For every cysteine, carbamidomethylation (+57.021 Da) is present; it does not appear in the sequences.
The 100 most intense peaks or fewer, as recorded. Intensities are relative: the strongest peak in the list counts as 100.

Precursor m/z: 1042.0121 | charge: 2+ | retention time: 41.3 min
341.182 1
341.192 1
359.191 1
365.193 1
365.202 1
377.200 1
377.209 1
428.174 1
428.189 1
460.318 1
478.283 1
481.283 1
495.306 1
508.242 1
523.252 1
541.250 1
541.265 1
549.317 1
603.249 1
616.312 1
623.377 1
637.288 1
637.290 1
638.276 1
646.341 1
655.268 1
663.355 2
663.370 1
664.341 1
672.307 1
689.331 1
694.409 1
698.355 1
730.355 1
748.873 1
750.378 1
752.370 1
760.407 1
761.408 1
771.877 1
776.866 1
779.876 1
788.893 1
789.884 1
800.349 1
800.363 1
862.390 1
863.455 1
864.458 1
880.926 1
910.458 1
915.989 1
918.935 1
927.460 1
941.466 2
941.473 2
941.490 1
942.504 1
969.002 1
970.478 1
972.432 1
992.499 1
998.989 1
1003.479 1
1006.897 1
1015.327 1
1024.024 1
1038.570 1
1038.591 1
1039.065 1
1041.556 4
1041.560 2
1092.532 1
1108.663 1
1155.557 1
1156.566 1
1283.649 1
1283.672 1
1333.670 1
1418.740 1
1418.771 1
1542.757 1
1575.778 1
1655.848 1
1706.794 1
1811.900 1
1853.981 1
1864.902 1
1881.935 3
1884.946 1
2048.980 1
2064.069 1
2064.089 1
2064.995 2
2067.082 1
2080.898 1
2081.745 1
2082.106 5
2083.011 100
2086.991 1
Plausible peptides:
  SNPELMQ[Deamidated]KYELLEMQTK | 0.30
  SNPELMQKYELLEMQ[Deamidated]TK | 0.25
Interpreted peaks (first sequence): 359.191 -> y3-NH3 | 428.174 -> b4 | 523.252 -> b5-H2O | 541.265 -> b5 | 655.268 -> b6-NH3 | 672.307 -> b6 | 771.877 -> y12(2+) | 779.876 -> b13-H2O(2+) | 788.893 -> b13(2+) | 941.473 -> y15(2+) | 1542.757 -> y12 | 1655.848 -> y13 | 1864.902 -> y15-NH3 | 1881.935 -> y15 | 2083.011 -> precursor

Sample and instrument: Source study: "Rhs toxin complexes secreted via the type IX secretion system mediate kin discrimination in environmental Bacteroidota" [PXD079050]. Sampled organism(s): Chryseobacterium nematophagum. Sample conditions: material: culture supernatant (secreted proteins); genotype: wild type; time: overnight culture; extract: TCA precipitation. The sample was digested using trypsin. Instrument for these spectra: timsTOF HT.